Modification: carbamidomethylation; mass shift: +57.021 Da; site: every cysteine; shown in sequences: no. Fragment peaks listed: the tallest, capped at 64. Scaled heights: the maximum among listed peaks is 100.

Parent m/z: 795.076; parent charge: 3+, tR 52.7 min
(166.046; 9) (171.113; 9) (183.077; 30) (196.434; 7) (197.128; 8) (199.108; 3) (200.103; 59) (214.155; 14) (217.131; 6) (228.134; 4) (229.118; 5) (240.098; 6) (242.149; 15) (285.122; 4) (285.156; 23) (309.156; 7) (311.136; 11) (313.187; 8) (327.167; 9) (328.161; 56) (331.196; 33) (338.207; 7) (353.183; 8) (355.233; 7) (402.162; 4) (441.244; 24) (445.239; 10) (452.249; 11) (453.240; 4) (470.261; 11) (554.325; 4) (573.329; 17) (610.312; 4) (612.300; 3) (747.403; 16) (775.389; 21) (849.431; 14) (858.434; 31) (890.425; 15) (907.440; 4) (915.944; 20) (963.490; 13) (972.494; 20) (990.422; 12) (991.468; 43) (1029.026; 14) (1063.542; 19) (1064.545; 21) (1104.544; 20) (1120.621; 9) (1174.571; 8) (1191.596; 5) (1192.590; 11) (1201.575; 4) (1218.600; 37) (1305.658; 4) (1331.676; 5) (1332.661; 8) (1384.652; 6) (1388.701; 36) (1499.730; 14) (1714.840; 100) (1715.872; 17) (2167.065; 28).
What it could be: {"AQQLLDPTQGLNLTDSDKNPSK": 0.99}
PTMs: none; Chemical formula: C100H167N29O38; From protein: Rab-GAP TBC domain-containing protein (SMACR_01360, A0A8S8ZY98); Organism: Sordaria macrospora
Annotated peaks:
m/z 171.113: GL internal
m/z 183.077: b(2)-17
m/z 199.108: PT internal
m/z 200.103: b(2)
m/z 214.155: QL-28 internal
m/z 228.134: LN internal
m/z 229.118: LD internal
m/z 242.149: QL internal
m/z 285.156: GLN internal
m/z 309.156: PTQ-18 internal
m/z 311.136: b(3)-17
m/z 313.187: y(3)-18
m/z 327.167: PTQ internal
m/z 328.161: b(3)
m/z 331.196: y(3)
m/z 355.233: QLL internal
m/z 441.244: b(4)
m/z 445.239: y(4)
m/z 470.261: QLLD internal
m/z 554.325: b(5)
m/z 573.329: y(5)
m/z 775.389: y(7)
m/z 849.431: b(8)-18
m/z 890.425: y(8)
m/z 963.490: y(18)-17(2+)
m/z 991.468: y(9)
m/z 1104.544: y(10)
m/z 1201.575: y(11)-17
m/z 1218.600: y(11)
m/z 1331.676: y(12)
m/z 1388.701: y(13)
m/z 1499.730: y(14)-17
m/z 1714.840: y(16)
m/z 2167.065: y(20)-17

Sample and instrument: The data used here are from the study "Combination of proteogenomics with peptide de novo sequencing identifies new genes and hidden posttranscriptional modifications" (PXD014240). Species: Sordaria macrospora. Conditions of this sample: strain: R19027 (wild type); genotype: wild type; genome: PRJNA391581; material: mycelium; time: 7 days; medium: BMM liquid medium; method: trypsin digestion, pH 8. Cleavage enzyme: trypsin.